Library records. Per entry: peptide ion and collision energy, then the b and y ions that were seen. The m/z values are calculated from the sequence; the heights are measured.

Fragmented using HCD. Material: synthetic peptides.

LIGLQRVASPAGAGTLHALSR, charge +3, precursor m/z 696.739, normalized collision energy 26
175.119	6	y1
227.175	25	b2
262.151	3	y2
284.197	4	b3
292.169	13	y5++
348.711	5	y6++
375.235	7	y3
427.746	6	y8++
446.272	12	y4
463.264	6	y9++
491.775	20	y10++
553.838	5	b11++
575.820	47	y12++
582.348	4	b12++
583.331	36	y5
617.867	5	b13++
619.336	13	y13++
797.463	6	y7
821.973	15	b17++
846.469	14	y17++
854.484	35	y8
857.492	5	b18++
925.521	7	y9
931.521	100	y19++
938.578	33	b9
982.543	24	y10
988.063	4	y20++
1053.580	5	y11
1106.668	7	b11
1234.727	5	b13

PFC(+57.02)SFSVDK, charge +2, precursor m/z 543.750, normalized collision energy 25
147.113	11	y1
245.128	37	b2
262.140	13	y2
361.208	1	y3
405.159	15	b3
421.689	1	y7++
448.240	7	y4
492.191	3	b4
495.223	9	y8++
595.309	5	y5
639.260	1	b5
682.341	30	y6
726.292	4	b6
825.360	5	b7
842.371	100	y7
940.387	11	b8
989.440	60	y8

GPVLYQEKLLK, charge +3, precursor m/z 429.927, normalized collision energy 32
147.113	57	y1
155.081	100	b2
254.150	16	b3
260.197	18	y2
373.281	18	y3
461.274	50	y7++
501.376	12	y4
517.816	46	y8++
567.350	21	y9++
630.419	27	y5
758.477	43	y6
921.540	63	y7
1034.625	14	y8

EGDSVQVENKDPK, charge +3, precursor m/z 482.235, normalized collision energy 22
147.113	2	y1
187.071	1	b2
244.166	100	y2
301.169	1	y5++
302.098	1	b3
365.690	4	y6++
415.224	12	y7++
479.254	67	y8++
528.788	29	y9++
572.304	21	y10++
601.270	14	b11++
616.257	2	b6
629.817	11	y11++
658.328	7	y12++

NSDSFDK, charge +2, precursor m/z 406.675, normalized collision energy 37
147.113	83	y1
202.082	9	b2
262.140	100	y2
409.208	39	y3
496.240	51	y4
611.267	12	y5
698.299	11	y6

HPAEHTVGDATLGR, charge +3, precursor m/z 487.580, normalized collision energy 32
175.119	10	y1
232.140	5	y2
235.119	12	b2
286.632	26	b5++
337.156	29	b6++
345.224	7	y3
386.690	1	b7++
415.201	2	b8++
435.199	15	b4
446.272	13	y4
472.715	6	b9++
513.770	7	y10++
517.309	38	y5
558.757	1	b11++
572.258	13	b5
578.291	3	y11++
613.810	4	y12++
632.336	15	y6
662.336	31	y13++
673.305	4	b6
689.358	100	y7
788.426	35	y8
889.474	18	y9
1026.533	4	y10
1155.575	1	y11

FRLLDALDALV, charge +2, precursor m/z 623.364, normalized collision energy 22
118.086	7	y1
231.170	31	y2
302.207	3	y3
304.177	1	b2
358.708	1	b6++
415.250	5	b7++
417.234	2	y4
472.764	38	b8++
508.282	100	b9++
530.345	3	b4
564.824	32	b10++
645.372	3	b5
716.409	5	b6
829.493	7	b7
942.551	1	y9
944.520	13	b8
1015.557	78	b9
1128.641	10	b10

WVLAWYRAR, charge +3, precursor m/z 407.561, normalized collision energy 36
175.119	56	y1
246.156	20	y2
283.164	8	y4++
286.155	4	b2
376.204	40	y5++
402.257	6	y3
411.722	80	y6++
468.264	100	y7++
517.798	61	y8++
565.320	22	y4
751.400	17	y5
822.437	31	y6

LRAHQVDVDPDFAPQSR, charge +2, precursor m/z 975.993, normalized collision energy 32
175.119	7	y1
262.151	1	y2
270.192	3	b2
341.230	2	b3
390.210	1	y3
478.288	3	b4
487.262	7	y4
558.299	3	y5
606.347	2	b5
623.812	1	b11++
697.347	1	b12++
705.368	42	y6
732.865	1	b13++
805.882	1	y14++
820.442	24	b7
917.448	100	y8
919.451	3	y16++
1032.474	3	y9
1034.538	83	b9
1131.543	10	y10
1246.617	20	b11
1345.638	2	y12
1393.686	2	b12
1464.723	6	b13
1473.697	1	y13
1610.756	1	y14
1681.793	2	y15

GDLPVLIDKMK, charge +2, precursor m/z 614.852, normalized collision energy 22
147.113	4	y1
173.056	1	b2
278.153	3	y2
286.140	11	b3
383.193	4	b4
406.248	8	y3
472.286	100	y8++
482.261	5	b5
521.275	7	y4
528.828	73	y9++
586.341	1	y10++
595.345	6	b6
634.359	10	y5
708.429	3	b7
747.443	11	y6
823.456	3	b8
846.512	6	y7
943.565	34	y8
951.551	1	b9
1056.649	1	y9
1082.591	3	b10

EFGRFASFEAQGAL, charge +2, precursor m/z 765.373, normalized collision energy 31
132.102	48	y1
203.139	29	y2
260.160	13	y3
277.118	25	b2
388.219	16	y4
398.193	3	b7++
459.256	8	y5
471.727	7	b8++
490.241	13	b4
536.248	35	b9++
571.767	24	b10++
588.299	3	y6
635.796	9	b11++
637.309	8	b5
664.307	66	b12++
699.826	3	b13++
708.346	35	b6
795.378	33	b7
822.399	2	y8
942.447	44	b8
1071.489	100	b9
1142.526	76	b10
1196.606	2	y11
1253.627	10	y12
1270.585	43	b11
1327.607	17	b12
1398.644	7	b13

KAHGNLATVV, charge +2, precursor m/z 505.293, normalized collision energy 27
118.086	38	y1
217.155	40	y2
337.198	10	b3
346.696	13	b7++
397.219	82	b8++
446.754	62	b9++
692.384	46	b7
793.432	100	b8
892.500	55	b9